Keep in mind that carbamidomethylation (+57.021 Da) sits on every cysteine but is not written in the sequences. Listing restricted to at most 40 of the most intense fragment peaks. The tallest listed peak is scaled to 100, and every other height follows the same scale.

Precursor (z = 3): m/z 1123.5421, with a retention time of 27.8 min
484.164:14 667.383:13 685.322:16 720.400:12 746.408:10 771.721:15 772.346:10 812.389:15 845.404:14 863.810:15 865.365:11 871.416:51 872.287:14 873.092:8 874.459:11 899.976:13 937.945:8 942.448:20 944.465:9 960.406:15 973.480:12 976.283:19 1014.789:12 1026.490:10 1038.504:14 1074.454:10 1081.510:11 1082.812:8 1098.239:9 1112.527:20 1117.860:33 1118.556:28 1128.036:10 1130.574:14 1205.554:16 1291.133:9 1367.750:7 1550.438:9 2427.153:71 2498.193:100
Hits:
- EAGENISAVAPAANQQAGSANTQADGAQDTAALQK - 0.60
Assignments: 484.164 b5-NH3+; 746.408 y7+; 772.346 b8+; 845.404 y17++; 871.416 b9+; 874.459 y8+; 942.448 b10+; 973.480 y20++; 1117.860 p-NH3+++; 1205.554 y25-NH3++; 2427.153 y25+; 2498.193 y26+

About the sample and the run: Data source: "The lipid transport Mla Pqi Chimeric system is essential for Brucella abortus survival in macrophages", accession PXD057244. Taxonomy: Brucella abortus. The sample: material: cell lysate; extract: Strep-tag affinity pull-down of MpcA (MagStrep XT beads). Proteins were subjected to digestion with trypsin. Data were collected on timsTOF Pro.